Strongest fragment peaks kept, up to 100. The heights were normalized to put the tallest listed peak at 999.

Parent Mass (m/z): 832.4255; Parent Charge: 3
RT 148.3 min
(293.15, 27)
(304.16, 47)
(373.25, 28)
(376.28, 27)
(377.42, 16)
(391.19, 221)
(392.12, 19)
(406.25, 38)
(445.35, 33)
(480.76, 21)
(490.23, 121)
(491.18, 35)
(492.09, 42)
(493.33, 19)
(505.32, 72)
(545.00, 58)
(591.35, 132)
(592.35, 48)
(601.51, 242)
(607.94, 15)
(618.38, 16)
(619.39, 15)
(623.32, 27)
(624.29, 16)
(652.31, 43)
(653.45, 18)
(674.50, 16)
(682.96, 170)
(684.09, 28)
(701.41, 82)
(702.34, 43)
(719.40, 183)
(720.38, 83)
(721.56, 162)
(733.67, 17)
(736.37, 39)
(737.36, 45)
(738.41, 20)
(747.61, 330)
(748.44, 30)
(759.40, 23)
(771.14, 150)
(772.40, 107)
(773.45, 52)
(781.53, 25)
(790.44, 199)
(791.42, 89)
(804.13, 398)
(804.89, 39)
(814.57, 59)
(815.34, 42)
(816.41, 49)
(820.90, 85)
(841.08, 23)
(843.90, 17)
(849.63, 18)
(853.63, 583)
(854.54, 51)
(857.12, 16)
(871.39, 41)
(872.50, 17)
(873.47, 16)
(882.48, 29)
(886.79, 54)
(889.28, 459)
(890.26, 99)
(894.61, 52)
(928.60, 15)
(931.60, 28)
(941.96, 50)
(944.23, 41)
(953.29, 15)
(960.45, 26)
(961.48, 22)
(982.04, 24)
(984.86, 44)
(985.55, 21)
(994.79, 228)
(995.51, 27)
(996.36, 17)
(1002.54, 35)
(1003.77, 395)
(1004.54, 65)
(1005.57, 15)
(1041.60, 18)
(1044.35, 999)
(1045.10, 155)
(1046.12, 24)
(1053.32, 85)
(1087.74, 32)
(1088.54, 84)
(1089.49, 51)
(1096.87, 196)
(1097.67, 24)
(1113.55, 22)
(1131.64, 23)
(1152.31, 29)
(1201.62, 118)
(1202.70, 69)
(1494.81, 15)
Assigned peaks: {"304.16": "y(2) +ER", "391.19": "y(3) +S", "490.23": "y(4) +V", "591.35": "y(5) +T", "719.40": "y(6) +Q", "790.44": "y(7) +A", "1002.54": "y(9) +LV", "1131.64": "y(10) +E", "960.45": "b(6)", "1088.54": "b(7) +Q", "1201.62": "b(8) +I", "601.51": "b(8)²⁺", "682.96": "b(9)²⁺ +Y", "747.61": "b(10)²⁺ +E", "853.63": "b(12)²⁺ +LV", "889.28": "b(13)²⁺ +A", "1003.77": "b(15)²⁺ +QT", "1053.32": "b(16)²⁺ +V", "1096.87": "b(17)²⁺ +S", "373.25": "y(3)-H2O", "701.41": "y(6)-H2O", "772.40": "y(7)-H2O", "985.55": "y(9)-NH3", "994.79": "b(15)-H2O²⁺", "1044.35": "b(16)-H2O²⁺", "804.13": "y(14)²⁺ or b(11)²⁺", "392.12": "y(3) iso1", "491.18": "y(4) iso1", "592.35": "y(5) iso1", "720.38": "y(6) iso1", "791.42": "y(7) iso1", "1089.49": "b(7) iso1", "1202.70": "b(8) iso1"}
Proposed peptide: [+229.1629]-TWDQEAQIYELVAQTVSER - very high, 99%
Modified residues: a TMT 6/10/11-plex tag on the N-terminus | Molecular formula: C107[13C]4H172N27[15N]O37 | Calculated mass: 2494.2543 Da | Precursor mass error: +0.2 ppm | Matched intensity: 70% | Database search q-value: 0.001 | Organism: Homo sapiens | Precursor neutral mass: 2494.255 Da | Termini: one end was not made by the enzyme | Order not fixed by the main ion series: T1-A6, L11-V12, E18-R19

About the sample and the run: The sample material stems from Homo sapiens. Protein cleavage by trypsin. Fragmentation was carried out by CID, with Orbitrap Fusion Lumos as the instrument. Fragments were measured at unit resolution, so match them within 0.5 m/z.